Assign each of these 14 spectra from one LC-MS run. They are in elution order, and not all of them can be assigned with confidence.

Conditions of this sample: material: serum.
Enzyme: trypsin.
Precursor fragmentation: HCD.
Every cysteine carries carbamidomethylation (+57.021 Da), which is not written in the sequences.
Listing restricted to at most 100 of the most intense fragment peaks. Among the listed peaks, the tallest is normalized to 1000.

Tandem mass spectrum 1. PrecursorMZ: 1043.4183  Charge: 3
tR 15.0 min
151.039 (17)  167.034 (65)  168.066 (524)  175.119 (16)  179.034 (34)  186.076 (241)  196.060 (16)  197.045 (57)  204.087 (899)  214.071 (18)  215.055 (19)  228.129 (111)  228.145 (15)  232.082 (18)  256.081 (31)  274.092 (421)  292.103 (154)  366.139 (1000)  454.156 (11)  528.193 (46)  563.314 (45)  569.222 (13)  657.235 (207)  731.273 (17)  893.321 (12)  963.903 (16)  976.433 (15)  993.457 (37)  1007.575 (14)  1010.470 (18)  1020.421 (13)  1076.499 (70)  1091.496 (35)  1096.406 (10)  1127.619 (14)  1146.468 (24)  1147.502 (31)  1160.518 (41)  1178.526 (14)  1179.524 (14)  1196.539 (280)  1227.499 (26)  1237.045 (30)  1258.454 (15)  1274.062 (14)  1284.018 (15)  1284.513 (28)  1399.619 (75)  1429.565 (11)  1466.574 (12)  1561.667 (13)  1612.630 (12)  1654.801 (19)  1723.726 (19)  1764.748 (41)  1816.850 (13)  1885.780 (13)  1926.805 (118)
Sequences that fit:
1) NNSDISSTR carrying about 2134 Da of N-glycan of unsettled composition, taking the precursor as the M+1 isotope peak (0.90)
Peak annotations:
m/z 175.119: y1
m/z 563.314: y5
m/z 168.066: oxonium HexNAc-2H2O
m/z 186.076: oxonium HexNAc-H2O
m/z 204.087: oxonium HexNAc
m/z 366.139: oxonium HexHexNAc
m/z 528.193: oxonium Hex2HexNAc
m/z 993.457: Y0
m/z 1196.539: Y1
m/z 1399.619: Y2
m/z 1561.667: Y3
m/z 1723.726: Y4
m/z 1885.780: Y5

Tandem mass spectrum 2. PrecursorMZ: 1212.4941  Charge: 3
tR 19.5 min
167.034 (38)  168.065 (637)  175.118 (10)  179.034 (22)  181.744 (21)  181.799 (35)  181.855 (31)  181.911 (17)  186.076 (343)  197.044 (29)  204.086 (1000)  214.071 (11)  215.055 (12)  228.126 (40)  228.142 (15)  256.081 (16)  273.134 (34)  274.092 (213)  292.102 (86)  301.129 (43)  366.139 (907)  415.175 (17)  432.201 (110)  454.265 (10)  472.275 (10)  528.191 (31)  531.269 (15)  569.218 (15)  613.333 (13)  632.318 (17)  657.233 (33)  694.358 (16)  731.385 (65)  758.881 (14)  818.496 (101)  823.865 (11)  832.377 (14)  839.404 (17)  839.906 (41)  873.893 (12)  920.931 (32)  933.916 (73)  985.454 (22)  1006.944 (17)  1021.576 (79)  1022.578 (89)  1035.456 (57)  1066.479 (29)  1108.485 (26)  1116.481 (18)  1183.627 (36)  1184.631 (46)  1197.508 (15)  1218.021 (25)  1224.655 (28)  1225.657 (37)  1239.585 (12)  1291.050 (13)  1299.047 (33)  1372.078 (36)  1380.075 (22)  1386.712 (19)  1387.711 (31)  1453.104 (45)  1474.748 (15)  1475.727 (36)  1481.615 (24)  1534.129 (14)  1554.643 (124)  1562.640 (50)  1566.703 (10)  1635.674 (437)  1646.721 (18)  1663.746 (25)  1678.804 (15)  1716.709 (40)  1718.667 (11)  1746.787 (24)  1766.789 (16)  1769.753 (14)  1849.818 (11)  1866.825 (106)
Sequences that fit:
1) HYTNSSQDVTVPCR with an N-glycan of about 1972 Da, composition not settled (0.90)
Peak annotations:
m/z 175.118: y1
m/z 432.201: y3
m/z 531.269: y4
m/z 632.318: y5
m/z 731.385: y6
m/z 301.129: b2
m/z 415.175: y3-NH3
m/z 273.134: a2
m/z 168.065: oxonium HexNAc-2H2O
m/z 186.076: oxonium HexNAc-H2O
m/z 204.086: oxonium HexNAc
m/z 366.139: oxonium HexHexNAc
m/z 528.191: oxonium Hex2HexNAc
m/z 832.377: Y0++
m/z 933.916: Y1++
m/z 1006.944: Y1+Fuc++
m/z 1035.456: Y2++
m/z 1108.485: Y2+Fuc++
m/z 1197.508: Y4++
m/z 1663.746: Y0
m/z 1866.825: Y1

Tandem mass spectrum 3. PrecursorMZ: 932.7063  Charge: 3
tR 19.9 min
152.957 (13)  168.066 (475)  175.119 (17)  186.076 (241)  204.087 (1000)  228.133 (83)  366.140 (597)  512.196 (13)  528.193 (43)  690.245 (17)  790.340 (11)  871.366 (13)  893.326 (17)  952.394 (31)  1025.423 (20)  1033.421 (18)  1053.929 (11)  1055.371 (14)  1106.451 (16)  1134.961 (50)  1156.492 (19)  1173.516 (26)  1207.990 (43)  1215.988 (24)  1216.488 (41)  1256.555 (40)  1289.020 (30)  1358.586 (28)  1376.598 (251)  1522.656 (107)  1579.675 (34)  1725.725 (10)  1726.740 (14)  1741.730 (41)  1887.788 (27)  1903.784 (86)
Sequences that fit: no peptide assigned

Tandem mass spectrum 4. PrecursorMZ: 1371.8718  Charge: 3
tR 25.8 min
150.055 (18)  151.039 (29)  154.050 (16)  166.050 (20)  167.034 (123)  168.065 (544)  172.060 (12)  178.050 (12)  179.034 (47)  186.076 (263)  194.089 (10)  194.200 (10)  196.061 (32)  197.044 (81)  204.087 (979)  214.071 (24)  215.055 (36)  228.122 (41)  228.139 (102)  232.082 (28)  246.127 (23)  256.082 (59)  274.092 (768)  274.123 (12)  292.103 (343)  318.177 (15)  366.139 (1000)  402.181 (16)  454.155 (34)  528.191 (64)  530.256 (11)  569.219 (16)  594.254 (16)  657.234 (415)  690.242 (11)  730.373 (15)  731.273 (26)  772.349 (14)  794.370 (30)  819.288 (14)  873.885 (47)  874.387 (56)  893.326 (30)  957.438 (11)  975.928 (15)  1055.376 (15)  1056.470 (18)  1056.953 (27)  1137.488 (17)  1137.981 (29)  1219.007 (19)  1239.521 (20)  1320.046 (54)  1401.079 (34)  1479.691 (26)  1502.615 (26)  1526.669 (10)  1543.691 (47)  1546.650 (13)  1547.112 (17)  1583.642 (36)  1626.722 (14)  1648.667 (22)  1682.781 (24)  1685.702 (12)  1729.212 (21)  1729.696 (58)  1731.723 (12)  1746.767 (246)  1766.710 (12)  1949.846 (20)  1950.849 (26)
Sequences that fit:
1) CIQAN(HexNAc5Hex6NeuAc2)YSLM(ox)ENGK (0.90)
Elemental formula: C161H261N25O94S2
Peak annotations:
m/z 318.177: y3
m/z 594.254: y5
m/z 794.370: y7
m/z 957.438: y8
m/z 274.123: b2
m/z 402.181: b3
m/z 530.256: y5-CH4SO
m/z 730.373: y7-CH4SO
m/z 246.127: a2
m/z 168.065: oxonium HexNAc-2H2O
m/z 186.076: oxonium HexNAc-H2O
m/z 204.087: oxonium HexNAc
m/z 274.092: oxonium NeuAc-H2O
m/z 292.103: oxonium NeuAc
m/z 366.139: oxonium HexHexNAc
m/z 528.191: oxonium Hex2HexNAc
m/z 657.234: oxonium HexHexNAcNeuAc
m/z 772.349: Y0++
m/z 873.885: Y1++
m/z 1137.488: Y4++
m/z 1543.691: Y0
m/z 1746.767: Y1
m/z 1949.846: Y2
m/z 874.387: Y1++ M+1
m/z 1137.981: Y4++ M+1
m/z 1950.849: Y2 M+1

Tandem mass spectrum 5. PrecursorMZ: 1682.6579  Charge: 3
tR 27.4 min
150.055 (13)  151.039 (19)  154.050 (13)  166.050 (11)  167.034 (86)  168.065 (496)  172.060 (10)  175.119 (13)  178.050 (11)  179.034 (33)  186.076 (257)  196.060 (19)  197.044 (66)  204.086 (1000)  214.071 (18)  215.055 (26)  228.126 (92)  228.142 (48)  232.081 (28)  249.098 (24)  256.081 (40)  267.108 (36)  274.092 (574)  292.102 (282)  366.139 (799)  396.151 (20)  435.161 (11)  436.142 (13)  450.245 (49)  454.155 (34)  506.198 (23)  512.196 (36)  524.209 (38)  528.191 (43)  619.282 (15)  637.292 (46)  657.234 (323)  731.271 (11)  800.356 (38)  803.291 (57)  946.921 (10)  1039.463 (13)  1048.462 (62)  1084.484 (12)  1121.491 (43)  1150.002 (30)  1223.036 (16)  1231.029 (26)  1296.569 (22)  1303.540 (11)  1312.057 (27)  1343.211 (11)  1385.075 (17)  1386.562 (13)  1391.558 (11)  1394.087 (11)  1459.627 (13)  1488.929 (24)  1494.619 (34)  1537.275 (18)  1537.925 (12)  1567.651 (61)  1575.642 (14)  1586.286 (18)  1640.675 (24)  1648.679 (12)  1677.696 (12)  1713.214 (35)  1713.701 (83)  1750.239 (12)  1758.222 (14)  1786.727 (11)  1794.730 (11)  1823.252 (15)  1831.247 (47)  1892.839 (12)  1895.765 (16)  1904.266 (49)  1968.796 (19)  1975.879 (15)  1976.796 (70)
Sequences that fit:
1) EHEGAIYPDNTTDFQR, glycosylated (about 3153 Da of glycan, composition uncertain) (0.90)
Peak annotations:
m/z 175.119: y1
m/z 450.245: y3
m/z 267.108: b2
m/z 396.151: b3
m/z 524.209: b5
m/z 637.292: b6
m/z 800.356: b7
m/z 249.098: b2-H2O
m/z 435.161: b4-H2O
m/z 506.198: b5-H2O
m/z 619.282: b6-H2O
m/z 168.065: oxonium HexNAc-2H2O
m/z 186.076: oxonium HexNAc-H2O
m/z 204.086: oxonium HexNAc
m/z 274.092: oxonium NeuAc-H2O
m/z 292.102: oxonium NeuAc
m/z 366.139: oxonium HexHexNAc
m/z 512.196: oxonium HexHexNAcFuc
m/z 528.191: oxonium Hex2HexNAc
m/z 657.234: oxonium HexHexNAcNeuAc
m/z 946.921: Y0++
m/z 1048.462: Y1++
m/z 1121.491: Y1+Fuc++
m/z 1150.002: Y2++
m/z 1223.036: Y2+Fuc++
m/z 1231.029: Y3++
m/z 1312.057: Y4++
m/z 1892.839: Y0

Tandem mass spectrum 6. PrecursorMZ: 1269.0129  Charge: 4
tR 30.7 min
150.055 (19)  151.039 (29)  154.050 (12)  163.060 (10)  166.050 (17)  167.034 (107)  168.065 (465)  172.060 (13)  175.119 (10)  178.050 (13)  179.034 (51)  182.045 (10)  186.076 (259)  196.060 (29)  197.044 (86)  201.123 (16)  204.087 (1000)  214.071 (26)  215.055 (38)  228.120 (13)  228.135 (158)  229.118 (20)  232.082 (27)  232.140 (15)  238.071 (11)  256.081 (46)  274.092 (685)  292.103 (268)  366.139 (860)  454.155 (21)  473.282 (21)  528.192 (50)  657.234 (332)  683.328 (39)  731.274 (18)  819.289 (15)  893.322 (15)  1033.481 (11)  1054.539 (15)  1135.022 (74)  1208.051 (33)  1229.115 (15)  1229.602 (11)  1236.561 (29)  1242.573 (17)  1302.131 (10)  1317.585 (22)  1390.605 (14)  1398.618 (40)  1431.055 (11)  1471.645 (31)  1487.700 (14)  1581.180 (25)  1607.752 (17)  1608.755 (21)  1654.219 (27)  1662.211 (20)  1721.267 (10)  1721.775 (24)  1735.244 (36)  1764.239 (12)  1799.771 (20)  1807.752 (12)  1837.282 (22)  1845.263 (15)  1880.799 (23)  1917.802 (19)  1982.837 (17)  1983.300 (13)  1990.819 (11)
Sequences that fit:
1) DIVEYYNDSNGSHVLQGR plus an N-glycan of composition HexNAc5Hex6Fuc1NeuAc3 (+3007.058 Da), site not determined (0.90)
Peak annotations:
m/z 175.119: y1
m/z 232.140: y2
m/z 473.282: y4
m/z 1054.539: y10
m/z 229.118: b2
m/z 201.123: a2
m/z 168.065: oxonium HexNAc-2H2O
m/z 186.076: oxonium HexNAc-H2O
m/z 204.087: oxonium HexNAc
m/z 274.092: oxonium NeuAc-H2O
m/z 292.103: oxonium NeuAc
m/z 366.139: oxonium HexHexNAc
m/z 528.192: oxonium Hex2HexNAc
m/z 657.234: oxonium HexHexNAcNeuAc
m/z 1033.481: Y0++
m/z 1135.022: Y1++
m/z 1208.051: Y1+Fuc++
m/z 1236.561: Y2++
m/z 1317.585: Y3++
m/z 1398.618: Y4++

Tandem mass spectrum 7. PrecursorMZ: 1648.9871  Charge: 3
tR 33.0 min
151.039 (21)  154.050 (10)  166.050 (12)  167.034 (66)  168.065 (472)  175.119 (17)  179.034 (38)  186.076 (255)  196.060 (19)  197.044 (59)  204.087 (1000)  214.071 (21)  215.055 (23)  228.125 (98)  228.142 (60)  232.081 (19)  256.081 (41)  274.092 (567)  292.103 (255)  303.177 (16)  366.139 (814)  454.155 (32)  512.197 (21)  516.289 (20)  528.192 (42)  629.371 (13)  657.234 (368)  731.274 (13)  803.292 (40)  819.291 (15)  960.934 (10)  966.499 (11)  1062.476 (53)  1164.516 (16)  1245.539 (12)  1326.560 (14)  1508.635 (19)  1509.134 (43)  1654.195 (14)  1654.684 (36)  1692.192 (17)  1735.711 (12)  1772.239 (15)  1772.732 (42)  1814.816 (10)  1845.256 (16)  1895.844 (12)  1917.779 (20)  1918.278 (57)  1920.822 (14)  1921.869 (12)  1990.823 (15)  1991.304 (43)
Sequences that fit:
1) QNQCFYNSSYLNVQR, glycosylated (about 3024 Da of glycan, composition uncertain) (0.90)
Peak annotations:
m/z 175.119: y1
m/z 303.177: y2
m/z 516.289: y4
m/z 629.371: y5
m/z 966.499: y8
m/z 168.065: oxonium HexNAc-2H2O
m/z 186.076: oxonium HexNAc-H2O
m/z 204.087: oxonium HexNAc
m/z 274.092: oxonium NeuAc-H2O
m/z 292.103: oxonium NeuAc
m/z 366.139: oxonium HexHexNAc
m/z 512.197: oxonium HexHexNAcFuc
m/z 528.192: oxonium Hex2HexNAc
m/z 657.234: oxonium HexHexNAcNeuAc
m/z 960.934: Y0++
m/z 1062.476: Y1++

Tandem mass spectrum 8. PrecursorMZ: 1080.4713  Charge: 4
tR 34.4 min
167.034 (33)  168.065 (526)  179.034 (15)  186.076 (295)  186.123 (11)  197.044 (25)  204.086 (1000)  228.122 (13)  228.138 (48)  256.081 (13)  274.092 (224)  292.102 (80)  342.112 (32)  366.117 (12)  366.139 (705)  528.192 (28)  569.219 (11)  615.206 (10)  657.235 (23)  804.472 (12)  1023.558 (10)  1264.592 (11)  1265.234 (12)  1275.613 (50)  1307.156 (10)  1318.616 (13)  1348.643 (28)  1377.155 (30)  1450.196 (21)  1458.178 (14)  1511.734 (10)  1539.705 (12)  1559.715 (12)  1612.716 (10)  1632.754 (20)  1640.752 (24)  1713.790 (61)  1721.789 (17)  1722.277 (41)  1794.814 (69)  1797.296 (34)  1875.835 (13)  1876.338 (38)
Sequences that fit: no reliable match

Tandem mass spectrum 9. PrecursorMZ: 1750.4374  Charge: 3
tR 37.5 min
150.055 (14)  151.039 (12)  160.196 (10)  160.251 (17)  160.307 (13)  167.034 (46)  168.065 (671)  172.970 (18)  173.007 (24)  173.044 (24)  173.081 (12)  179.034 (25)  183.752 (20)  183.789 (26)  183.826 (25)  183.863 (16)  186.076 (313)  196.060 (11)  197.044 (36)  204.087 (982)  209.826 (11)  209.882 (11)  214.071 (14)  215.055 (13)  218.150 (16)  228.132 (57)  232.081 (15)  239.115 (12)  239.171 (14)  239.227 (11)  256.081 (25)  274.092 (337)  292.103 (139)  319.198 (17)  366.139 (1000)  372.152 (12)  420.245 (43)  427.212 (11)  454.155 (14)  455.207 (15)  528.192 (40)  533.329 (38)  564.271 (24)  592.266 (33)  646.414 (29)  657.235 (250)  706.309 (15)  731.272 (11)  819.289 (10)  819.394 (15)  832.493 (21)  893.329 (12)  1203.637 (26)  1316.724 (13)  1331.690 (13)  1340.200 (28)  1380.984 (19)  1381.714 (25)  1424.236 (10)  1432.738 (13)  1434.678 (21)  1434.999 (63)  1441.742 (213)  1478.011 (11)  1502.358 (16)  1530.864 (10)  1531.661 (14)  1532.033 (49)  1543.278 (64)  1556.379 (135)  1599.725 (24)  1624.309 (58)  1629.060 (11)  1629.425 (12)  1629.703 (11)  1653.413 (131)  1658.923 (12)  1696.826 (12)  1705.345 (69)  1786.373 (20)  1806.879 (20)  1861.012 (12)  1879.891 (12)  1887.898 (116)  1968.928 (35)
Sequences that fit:
1) MVSHHN(HexNAc5Hex6NeuAc2)LTTGATLINEQWLLTTAK (0.90)
Elemental formula: C216H350N40O107S
Peak annotations:
m/z 218.150: y2
m/z 319.198: y3
m/z 420.245: y4
m/z 533.329: y5
m/z 646.414: y6
m/z 832.493: y7
m/z 1203.637: y10
m/z 1316.724: y11
m/z 1530.864: y13
m/z 1658.923: y15
m/z 1861.012: y17
m/z 455.207: b4
m/z 592.266: b5
m/z 706.309: b6
m/z 819.394: b7
m/z 427.212: a4
m/z 564.271: a5
m/z 168.065: oxonium HexNAc-2H2O
m/z 186.076: oxonium HexNAc-H2O
m/z 204.087: oxonium HexNAc
m/z 274.092: oxonium NeuAc-H2O
m/z 292.103: oxonium NeuAc
m/z 366.139: oxonium HexHexNAc
m/z 528.192: oxonium Hex2HexNAc
m/z 657.235: oxonium HexHexNAcNeuAc
m/z 1340.200: Y0++
m/z 1441.742: Y1++
m/z 1543.278: Y2++
m/z 1624.309: Y3++
m/z 1705.345: Y4++
m/z 1786.373: Y5++
m/z 228.132: internal NL
m/z 372.152: internal NEQ

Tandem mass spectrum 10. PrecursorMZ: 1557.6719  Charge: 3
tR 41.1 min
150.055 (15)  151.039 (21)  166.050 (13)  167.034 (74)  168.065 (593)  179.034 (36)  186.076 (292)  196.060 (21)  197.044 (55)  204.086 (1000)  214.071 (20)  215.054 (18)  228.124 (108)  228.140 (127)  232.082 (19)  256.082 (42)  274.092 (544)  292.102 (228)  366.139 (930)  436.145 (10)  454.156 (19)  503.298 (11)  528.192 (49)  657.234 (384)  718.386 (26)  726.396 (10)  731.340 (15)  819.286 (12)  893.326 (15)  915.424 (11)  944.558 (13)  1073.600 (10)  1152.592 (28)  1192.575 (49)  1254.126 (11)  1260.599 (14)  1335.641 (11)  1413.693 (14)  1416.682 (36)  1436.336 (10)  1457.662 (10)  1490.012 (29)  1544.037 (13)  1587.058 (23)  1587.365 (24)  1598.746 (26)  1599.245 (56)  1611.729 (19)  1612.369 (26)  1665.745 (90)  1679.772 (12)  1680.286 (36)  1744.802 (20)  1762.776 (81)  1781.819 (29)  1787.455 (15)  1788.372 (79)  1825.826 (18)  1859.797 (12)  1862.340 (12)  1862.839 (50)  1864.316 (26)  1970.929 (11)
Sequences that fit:
1) VLSN(HexNAc5Hex6NeuAc2)NSDANLELINTWVAK (0.90)
Elemental formula: C190H308N32O102
Peak annotations:
m/z 503.298: y4
m/z 718.386: y6
m/z 944.558: y8
m/z 1073.600: y9
m/z 915.424: b9
m/z 168.065: oxonium HexNAc-2H2O
m/z 186.076: oxonium HexNAc-H2O
m/z 204.086: oxonium HexNAc
m/z 274.092: oxonium NeuAc-H2O
m/z 292.102: oxonium NeuAc
m/z 366.139: oxonium HexHexNAc
m/z 528.192: oxonium Hex2HexNAc
m/z 657.234: oxonium HexHexNAcNeuAc
m/z 1152.592: Y1++
m/z 1254.126: Y2++

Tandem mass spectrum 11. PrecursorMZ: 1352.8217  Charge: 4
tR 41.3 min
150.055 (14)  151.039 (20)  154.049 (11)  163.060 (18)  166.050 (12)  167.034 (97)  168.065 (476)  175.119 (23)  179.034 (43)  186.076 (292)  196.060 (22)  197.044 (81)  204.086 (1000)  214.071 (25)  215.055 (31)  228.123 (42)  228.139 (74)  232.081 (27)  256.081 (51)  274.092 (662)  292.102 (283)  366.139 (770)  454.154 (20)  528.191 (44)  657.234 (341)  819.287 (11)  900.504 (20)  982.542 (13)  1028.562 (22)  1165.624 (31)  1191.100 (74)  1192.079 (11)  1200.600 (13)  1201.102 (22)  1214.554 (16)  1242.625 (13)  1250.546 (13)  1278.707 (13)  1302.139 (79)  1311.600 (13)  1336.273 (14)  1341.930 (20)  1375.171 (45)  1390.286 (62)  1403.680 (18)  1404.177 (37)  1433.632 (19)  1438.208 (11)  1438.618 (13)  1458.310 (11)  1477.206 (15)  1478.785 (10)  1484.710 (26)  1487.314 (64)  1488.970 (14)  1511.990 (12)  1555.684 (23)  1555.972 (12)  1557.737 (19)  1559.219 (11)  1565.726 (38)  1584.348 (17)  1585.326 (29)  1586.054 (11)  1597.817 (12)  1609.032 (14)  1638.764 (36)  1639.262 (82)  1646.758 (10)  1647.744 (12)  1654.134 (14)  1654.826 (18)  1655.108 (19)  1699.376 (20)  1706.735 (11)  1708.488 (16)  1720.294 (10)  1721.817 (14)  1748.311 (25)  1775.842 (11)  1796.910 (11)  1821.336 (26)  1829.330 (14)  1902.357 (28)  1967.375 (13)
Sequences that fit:
1) FN(HexNAc5Hex6Fuc1NeuAc3)LTETSEAEIHQSFQHLLR via the M+1 peak (0.90)
Elemental formula: C221H348N38O117
Peak annotations:
m/z 175.119: y1
m/z 900.504: y7
m/z 1028.562: y8
m/z 1165.624: y9
m/z 1278.707: y10
m/z 1478.785: y12
m/z 168.065: oxonium HexNAc-2H2O
m/z 186.076: oxonium HexNAc-H2O
m/z 204.086: oxonium HexNAc
m/z 274.092: oxonium NeuAc-H2O
m/z 292.102: oxonium NeuAc
m/z 366.139: oxonium HexHexNAc
m/z 528.191: oxonium Hex2HexNAc
m/z 657.234: oxonium HexHexNAcNeuAc
m/z 1200.600: Y0++
m/z 1302.139: Y1++
m/z 1375.171: Y1+Fuc++
m/z 1403.680: Y2++
m/z 1484.710: Y3++
m/z 1565.726: Y4++
m/z 1646.758: Y5++
m/z 1201.102: Y0++ M+1
m/z 1404.177: Y2++ M+1

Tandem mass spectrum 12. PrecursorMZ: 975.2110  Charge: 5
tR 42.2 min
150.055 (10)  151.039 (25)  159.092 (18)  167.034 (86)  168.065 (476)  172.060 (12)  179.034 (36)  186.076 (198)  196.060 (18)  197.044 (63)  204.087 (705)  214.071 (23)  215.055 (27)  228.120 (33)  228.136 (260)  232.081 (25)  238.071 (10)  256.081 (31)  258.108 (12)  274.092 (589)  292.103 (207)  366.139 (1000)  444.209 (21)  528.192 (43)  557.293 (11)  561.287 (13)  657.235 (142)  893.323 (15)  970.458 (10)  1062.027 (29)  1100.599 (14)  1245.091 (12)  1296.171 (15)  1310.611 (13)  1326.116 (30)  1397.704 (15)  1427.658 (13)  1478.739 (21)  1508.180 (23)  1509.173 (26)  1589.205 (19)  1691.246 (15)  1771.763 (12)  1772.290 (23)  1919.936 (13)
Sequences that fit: none found

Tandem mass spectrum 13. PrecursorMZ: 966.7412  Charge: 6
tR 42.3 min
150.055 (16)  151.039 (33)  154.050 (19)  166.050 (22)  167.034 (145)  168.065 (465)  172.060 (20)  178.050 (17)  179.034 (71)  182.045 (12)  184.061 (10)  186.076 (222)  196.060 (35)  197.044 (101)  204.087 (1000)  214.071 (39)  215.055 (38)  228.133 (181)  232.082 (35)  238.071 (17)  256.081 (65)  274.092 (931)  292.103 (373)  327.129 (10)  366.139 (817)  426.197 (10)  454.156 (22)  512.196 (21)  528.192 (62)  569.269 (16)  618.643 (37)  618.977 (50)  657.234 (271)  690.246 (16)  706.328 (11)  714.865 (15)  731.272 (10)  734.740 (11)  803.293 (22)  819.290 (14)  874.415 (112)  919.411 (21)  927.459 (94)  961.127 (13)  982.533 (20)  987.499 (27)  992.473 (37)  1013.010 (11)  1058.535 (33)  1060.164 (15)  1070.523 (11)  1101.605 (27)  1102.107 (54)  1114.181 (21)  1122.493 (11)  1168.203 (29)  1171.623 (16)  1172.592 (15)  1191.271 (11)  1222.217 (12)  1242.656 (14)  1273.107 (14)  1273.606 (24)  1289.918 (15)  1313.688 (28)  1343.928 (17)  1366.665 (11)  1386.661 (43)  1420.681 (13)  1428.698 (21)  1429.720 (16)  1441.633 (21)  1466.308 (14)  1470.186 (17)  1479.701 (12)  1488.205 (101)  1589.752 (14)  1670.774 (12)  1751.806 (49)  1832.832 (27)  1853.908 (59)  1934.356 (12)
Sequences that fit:
1) NISDGFDGIPDNVDAALALPAHSYSGR with an N-glycan of about 3023 Da, composition not settled (0.90)
Peak annotations:
m/z 569.269: y5
m/z 706.328: y6
m/z 874.415: y8
m/z 987.499: y9
m/z 1058.535: y10
m/z 1171.623: y11
m/z 1242.656: y12
m/z 1313.688: y13
m/z 714.865: y14++
m/z 1853.908: y18
m/z 927.459: y18++
m/z 618.643: y18+++
m/z 1273.107: y25++
m/z 228.133: b2
m/z 919.411: b9
m/z 1441.633: b14-H2O
m/z 168.065: oxonium HexNAc-2H2O
m/z 186.076: oxonium HexNAc-H2O
m/z 204.087: oxonium HexNAc
m/z 274.092: oxonium NeuAc-H2O
m/z 292.103: oxonium NeuAc
m/z 366.139: oxonium HexHexNAc
m/z 528.192: oxonium Hex2HexNAc
m/z 657.234: oxonium HexHexNAcNeuAc
m/z 992.473: Y1+++
m/z 1060.164: Y2+++
m/z 1114.181: Y3+++
m/z 1168.203: Y4+++
m/z 1222.217: Y5+++
m/z 1386.661: Y0++
m/z 1488.205: Y1++
m/z 1589.752: Y2++
m/z 1670.774: Y3++
m/z 1751.806: Y4++
m/z 1832.832: Y5++
m/z 327.129: internal PDN
m/z 426.197: internal PDNV
m/z 618.977: y18+++ M+1
m/z 1273.606: y25++ M+1

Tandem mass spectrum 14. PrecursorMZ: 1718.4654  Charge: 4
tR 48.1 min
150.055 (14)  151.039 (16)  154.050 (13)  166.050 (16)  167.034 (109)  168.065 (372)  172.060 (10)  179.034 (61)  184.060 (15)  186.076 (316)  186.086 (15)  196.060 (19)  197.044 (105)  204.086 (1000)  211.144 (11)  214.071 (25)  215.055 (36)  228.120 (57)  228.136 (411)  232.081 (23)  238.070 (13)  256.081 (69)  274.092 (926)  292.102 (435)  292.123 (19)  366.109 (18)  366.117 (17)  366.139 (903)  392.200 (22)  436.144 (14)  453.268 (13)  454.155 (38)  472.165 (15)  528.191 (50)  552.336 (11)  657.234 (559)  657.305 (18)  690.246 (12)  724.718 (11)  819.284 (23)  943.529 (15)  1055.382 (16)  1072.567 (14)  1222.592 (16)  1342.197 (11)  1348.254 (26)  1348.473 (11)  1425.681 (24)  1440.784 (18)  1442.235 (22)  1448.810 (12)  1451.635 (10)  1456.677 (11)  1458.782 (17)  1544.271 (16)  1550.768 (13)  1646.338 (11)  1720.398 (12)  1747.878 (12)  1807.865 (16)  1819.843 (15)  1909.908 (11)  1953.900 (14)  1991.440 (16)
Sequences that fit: not identified